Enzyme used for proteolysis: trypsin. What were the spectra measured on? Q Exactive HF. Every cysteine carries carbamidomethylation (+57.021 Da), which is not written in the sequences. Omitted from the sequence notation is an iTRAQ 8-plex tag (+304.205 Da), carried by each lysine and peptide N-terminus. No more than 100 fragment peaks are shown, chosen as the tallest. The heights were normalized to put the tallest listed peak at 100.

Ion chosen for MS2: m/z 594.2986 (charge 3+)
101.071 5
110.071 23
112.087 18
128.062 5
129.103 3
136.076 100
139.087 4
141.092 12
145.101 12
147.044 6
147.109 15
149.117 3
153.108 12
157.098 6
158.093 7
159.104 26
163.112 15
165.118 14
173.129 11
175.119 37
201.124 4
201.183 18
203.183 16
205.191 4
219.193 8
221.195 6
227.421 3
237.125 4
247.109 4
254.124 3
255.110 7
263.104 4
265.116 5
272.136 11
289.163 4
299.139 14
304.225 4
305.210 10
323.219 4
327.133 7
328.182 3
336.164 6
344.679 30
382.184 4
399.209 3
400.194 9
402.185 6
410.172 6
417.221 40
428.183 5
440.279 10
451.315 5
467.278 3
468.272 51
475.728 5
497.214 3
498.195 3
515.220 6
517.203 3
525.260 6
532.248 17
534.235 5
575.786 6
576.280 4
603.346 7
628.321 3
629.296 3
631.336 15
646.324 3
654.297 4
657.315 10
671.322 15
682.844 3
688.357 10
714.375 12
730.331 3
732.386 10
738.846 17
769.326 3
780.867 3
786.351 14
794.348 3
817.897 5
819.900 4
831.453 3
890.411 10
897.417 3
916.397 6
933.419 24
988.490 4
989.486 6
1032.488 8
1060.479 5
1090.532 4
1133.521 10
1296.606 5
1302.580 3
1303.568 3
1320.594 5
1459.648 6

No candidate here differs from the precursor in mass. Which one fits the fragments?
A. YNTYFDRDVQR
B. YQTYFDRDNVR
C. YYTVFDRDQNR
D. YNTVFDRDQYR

Answer: C

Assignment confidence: 99%
Assignments: 175.119 (y(1)), 289.163 (y(2)), 417.221 (y(3)), 532.248 (y(4)), 688.357 (y(5)), 344.679 (y(5)^2), 402.185 (y(6)^2), 475.728 (y(7)^2), 525.260 (y(8)^2), 575.786 (y(9)^2), 657.315 (y(10)^2), 468.272 (b(1)), 631.336 (b(2)), 732.386 (b(3)), 831.453 (b(4)), 682.844 (b(8)^2), 158.093 (y(1)-NH3), 272.136 (y(2)-NH3), 399.209 (y(3)-H2O), 400.194 (y(3)-NH3), 515.220 (y(4)-NH3), 671.322 (y(5)-NH3), 336.164 (y(5)-NH3^2), 786.351 (y(6)-NH3), 933.419 (y(7)-NH3), 1032.488 (y(8)-NH3), 1133.521 (y(9)-NH3), 1296.606 (y(10)-NH3), 714.375 (b(3)-H2O), 440.279 (a(1)), 603.346 (a(2)), 173.129 (internal-TV-CO), 201.124 (internal-TV), 237.125 (internal-YT-CO), 247.109 (internal-YT-H2O), 263.104 (internal-FD), 265.116 (internal-YT), 534.235 (internal-FDRD), 101.071 (Imm-Q), 112.087 (Imm-R-NH3), 136.076 (Imm-Y)